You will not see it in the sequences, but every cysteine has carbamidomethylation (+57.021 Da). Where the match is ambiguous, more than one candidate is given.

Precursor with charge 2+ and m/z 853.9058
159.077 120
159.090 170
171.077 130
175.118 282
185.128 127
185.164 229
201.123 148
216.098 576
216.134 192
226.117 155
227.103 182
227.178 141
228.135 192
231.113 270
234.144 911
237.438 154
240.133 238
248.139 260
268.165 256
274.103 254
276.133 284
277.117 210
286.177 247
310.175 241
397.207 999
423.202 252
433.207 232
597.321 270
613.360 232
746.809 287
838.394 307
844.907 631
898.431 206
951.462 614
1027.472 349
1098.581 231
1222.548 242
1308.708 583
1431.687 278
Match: QFFEKEWDTVYSK, probability 0.99
Mods: none
Calculated monoisotopic mass: 1705.7988 Da
Mass error: -1.0 ppm
Cleavages seen: 7 of 12
Observed mass: 1705.797 Da
Order not fixed by the main ion series: Q1-F2, E4-K5, W7-D8, T9-V10, S12-K13
Peak annotations:
159.077 120 unassigned
159.090 170 W immonium
171.077 130 unassigned
175.118 282 unassigned
185.128 127 unassigned
185.164 229 unassigned
201.123 148 int(TV)
216.098 576 unassigned
216.134 192 y2-H2O
226.117 155 unassigned
227.103 182 unassigned
227.178 141 unassigned
228.135 192 unassigned
231.113 270 unassigned
234.144 911 y2
237.438 154 unassigned
240.133 238 unassigned
248.139 260 a2
268.165 256 unassigned
274.103 254 unassigned
276.133 284 b2
277.117 210 int(FE)
286.177 247 unassigned
310.175 241 unassigned
397.207 999 y3
423.202 252 b3
433.207 232 unassigned
597.321 270 y5
613.360 232 unassigned
746.809 287 unassigned
838.394 307 unassigned
844.907 631 precursor-H2O^2
898.431 206 y7
951.462 614 unassigned
1027.472 349 y8
1098.581 231 unassigned
1222.548 242 unassigned
1308.708 583 unassigned
1431.687 278 y11

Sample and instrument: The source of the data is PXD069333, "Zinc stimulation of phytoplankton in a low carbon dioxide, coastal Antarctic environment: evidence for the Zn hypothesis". The digesting enzyme was trypsin. Spectrometer: Orbitrap Fusion.